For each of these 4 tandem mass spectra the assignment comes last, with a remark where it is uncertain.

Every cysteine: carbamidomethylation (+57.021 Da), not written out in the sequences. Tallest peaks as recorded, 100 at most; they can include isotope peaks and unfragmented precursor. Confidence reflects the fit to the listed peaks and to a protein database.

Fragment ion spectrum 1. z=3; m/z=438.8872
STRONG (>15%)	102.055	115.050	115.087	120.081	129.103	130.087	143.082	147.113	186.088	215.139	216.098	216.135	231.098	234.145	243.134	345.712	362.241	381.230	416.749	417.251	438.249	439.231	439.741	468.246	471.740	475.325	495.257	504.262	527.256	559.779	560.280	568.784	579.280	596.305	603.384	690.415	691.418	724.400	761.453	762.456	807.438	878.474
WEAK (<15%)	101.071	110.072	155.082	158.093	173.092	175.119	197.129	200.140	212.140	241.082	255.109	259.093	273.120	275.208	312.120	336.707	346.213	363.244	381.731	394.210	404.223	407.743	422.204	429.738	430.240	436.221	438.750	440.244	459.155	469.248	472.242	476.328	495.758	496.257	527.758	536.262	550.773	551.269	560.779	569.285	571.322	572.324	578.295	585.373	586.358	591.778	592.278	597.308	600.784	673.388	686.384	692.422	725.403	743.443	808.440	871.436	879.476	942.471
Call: LEEAM(+15.99)KQSFSK via the M+1 peak
Certainty: almost certain
Marked peaks:
101.071 Q immonium
102.055 E immonium
120.081 F immonium
129.103 y1-H2O
130.087 y1-NH3
147.113 y1
215.139 a2
216.135 y2-H2O
234.145 y2
243.134 b2
404.223 y7-CH4SO++
436.221 y7++
439.741 y8-CH4SO++
440.244 y8-CH4SO++ isotope
468.246 y4
469.248 y4 isotope
471.740 y8++
472.242 y8++ isotope
504.262 y9-CH4SO++
527.256 y9-H2O++
527.758 y9-H2O++ isotope
536.262 y9++
568.784 y10-CH4SO++
569.285 y10-CH4SO++ isotope
578.295 y5-H2O
579.280 y5-NH3
591.778 y10-H2O++
592.278 y10-H2O++ isotope
596.305 y5
597.308 y5 isotope
600.784 y10++
724.400 y6
725.403 y6 isotope
807.438 y7-CH4SO
808.440 y7-CH4SO isotope
871.436 y7
878.474 y8-CH4SO
879.476 y8-CH4SO isotope
942.471 y8

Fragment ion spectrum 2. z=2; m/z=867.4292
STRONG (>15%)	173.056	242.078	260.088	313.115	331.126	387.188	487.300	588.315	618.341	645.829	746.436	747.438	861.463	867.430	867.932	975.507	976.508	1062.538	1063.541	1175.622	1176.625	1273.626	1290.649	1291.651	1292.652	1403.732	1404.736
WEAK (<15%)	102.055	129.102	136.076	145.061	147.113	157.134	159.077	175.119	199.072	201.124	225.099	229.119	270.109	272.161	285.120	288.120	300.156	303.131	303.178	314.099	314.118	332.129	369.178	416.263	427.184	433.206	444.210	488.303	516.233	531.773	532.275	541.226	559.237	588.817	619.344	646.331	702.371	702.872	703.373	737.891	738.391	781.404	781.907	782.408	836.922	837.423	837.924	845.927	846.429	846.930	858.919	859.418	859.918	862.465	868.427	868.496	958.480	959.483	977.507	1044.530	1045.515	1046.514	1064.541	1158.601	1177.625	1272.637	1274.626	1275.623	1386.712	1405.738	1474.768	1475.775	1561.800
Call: (+42.01)-ESAIDLSNDKMALQR via the M+1 peak
Certainty: almost certain
Marked peaks:
102.055 E immonium
159.077 int. SA
175.119 y1
201.124 int. LS
229.119 int. ID
272.161 int. SAI
300.156 int. AID
303.178 y2
387.188 int. SAID
416.263 y3
487.300 y4
488.303 y4 isotope
531.773 y9++
532.275 y9++ isotope
588.315 y10++
588.817 y10++ isotope
618.341 y5
619.344 y5 isotope
645.829 y11++
646.331 y11++ isotope
702.371 y12++
702.872 y12++ isotope
703.373 y12++ 2nd isotope
737.891 y13++
738.391 y13++ isotope
746.436 y6
747.438 y6 isotope
781.404 y14++
781.907 y14++ isotope
782.408 y14++ 2nd isotope
861.463 y7
862.465 y7 isotope
958.480 y8-NH3
959.483 y8-NH3 isotope
975.507 y8
976.508 y8 isotope
977.507 y8 2nd isotope
1044.530 y9-H2O
1045.515 y9-NH3
1046.514 y9-NH3 isotope
1062.538 y9
1063.541 y9 isotope
1064.541 y9 2nd isotope
1158.601 y10-NH3
1175.622 y10
1176.625 y10 isotope
1177.625 y10 2nd isotope
1272.637 y11-H2O
1273.626 y11-NH3
1274.626 y11-NH3 isotope
1275.623 y11-NH3 2nd isotope
1290.649 y11
1291.651 y11 isotope
1292.652 y11 2nd isotope
1386.712 y12-NH3
1403.732 y12
1404.736 y12 isotope
1405.738 y12 2nd isotope
1474.768 y13
1475.775 y13 isotope
1561.800 y14

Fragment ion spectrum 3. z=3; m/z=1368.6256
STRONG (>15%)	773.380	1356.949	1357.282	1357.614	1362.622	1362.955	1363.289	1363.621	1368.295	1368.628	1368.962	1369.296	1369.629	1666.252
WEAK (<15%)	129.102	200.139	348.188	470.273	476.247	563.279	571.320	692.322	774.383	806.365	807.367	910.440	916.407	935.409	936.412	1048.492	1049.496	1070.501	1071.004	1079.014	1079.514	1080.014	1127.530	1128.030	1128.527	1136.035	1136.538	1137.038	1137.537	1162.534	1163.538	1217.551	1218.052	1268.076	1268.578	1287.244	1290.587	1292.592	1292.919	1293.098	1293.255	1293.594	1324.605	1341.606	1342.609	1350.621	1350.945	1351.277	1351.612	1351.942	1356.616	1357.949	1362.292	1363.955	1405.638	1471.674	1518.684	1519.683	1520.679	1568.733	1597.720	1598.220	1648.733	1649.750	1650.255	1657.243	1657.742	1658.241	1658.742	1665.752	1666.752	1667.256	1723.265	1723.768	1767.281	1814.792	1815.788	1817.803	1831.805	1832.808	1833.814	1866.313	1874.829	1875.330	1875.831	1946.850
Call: no peptide assigned

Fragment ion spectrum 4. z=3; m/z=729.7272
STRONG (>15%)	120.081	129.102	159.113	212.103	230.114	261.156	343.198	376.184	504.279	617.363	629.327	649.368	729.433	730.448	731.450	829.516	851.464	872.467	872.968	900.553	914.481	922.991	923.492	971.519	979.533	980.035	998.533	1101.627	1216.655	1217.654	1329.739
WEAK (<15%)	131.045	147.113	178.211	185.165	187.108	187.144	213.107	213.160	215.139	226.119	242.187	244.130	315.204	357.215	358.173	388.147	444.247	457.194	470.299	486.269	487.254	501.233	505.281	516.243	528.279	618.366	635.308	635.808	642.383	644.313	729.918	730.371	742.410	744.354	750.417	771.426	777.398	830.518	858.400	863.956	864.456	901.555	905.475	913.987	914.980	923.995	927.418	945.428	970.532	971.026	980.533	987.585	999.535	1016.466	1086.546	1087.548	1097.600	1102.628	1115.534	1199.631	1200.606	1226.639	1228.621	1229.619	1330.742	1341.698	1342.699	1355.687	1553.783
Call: (+42.01)-SVLTGNDKIDNSAVLIKDNK via the M+1 peak
Certainty: almost certain
Marked peaks:
129.102 y1-H2O
147.113 y1
185.165 int. VL-CO
187.144 int. LT-CO
213.160 int. VL
215.139 int. LT
242.187 int. KI
244.130 y2-NH3
261.156 y2
357.215 y6-NH3++
358.173 y3-H2O
376.184 y3
388.147 int. TGND
470.299 int. LIKD
486.269 y4-H2O
487.254 y4-NH3
504.279 y4
505.281 y4 isotope
617.363 y5
618.366 y5 isotope
635.308 b12-NH3++
635.808 b12-NH3++ isotope
829.516 y7
830.518 y7 isotope
863.956 y16-NH3++
864.456 y16-NH3++ isotope
872.467 y16++
872.968 y16++ isotope
900.553 y8
901.555 y8 isotope
913.987 y17-H2O++
914.481 y17-NH3++
914.980 y17-NH3++ isotope
922.991 y17++
923.492 y17++ isotope
923.995 y17++ 2nd isotope
971.026 y18-NH3++
971.519 y18-NH3++ isotope
979.533 y18++
980.035 y18++ isotope
980.533 y18++ 2nd isotope
987.585 y9
1101.627 y10
1102.628 y10 isotope
1216.655 y11
1217.654 y11 isotope
1329.739 y12
1330.742 y12 isotope

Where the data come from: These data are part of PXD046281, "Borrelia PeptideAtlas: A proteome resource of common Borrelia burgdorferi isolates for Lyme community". Material from Borreliella burgdorferi was analysed. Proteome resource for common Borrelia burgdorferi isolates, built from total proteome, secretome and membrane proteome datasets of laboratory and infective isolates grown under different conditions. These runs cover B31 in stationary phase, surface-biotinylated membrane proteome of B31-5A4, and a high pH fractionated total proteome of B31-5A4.